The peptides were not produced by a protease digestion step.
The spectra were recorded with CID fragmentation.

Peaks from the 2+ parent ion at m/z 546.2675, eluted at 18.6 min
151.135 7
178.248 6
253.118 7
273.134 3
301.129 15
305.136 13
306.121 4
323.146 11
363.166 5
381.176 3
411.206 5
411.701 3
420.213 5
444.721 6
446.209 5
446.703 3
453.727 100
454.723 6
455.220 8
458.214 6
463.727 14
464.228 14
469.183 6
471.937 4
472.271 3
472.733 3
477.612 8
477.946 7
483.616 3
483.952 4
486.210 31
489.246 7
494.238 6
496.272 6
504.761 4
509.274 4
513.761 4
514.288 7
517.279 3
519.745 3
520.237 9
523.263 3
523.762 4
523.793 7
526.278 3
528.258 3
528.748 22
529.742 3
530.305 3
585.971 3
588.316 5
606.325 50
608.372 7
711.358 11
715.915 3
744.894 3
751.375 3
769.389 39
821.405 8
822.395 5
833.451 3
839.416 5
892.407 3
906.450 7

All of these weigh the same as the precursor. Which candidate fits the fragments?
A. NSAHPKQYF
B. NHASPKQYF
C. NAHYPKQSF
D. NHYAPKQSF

C fits best.

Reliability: secure, 99%
What each peak is: 253.118 y2; 273.134 internal HY-CO; 301.129 internal HY; 305.136 b3-H2O; 306.121 b3-NH3; 323.146 b3; 363.166 y3-H2O; 381.176 y3; 411.206 b7-H2O++; 411.701 b7-NH3++; 420.213 b7++; 444.721 y7-H2O++; 453.727 y7++; 454.723 b8-H2O++; 455.220 b8-NH3++; 458.214 a4; 463.727 b8++; 464.228 b8++ M+1; 469.183 b4-NH3; 486.210 b4; 489.246 y8++; 509.274 y4; 517.279 internal YPKQ; 526.278 internal HYPK; 588.316 y5-H2O; 606.325 y5; 711.358 b6; 751.375 y6-H2O; 769.389 y6; 821.405 b7-H2O; 822.395 b7-NH3; 839.416 b7; 906.450 y7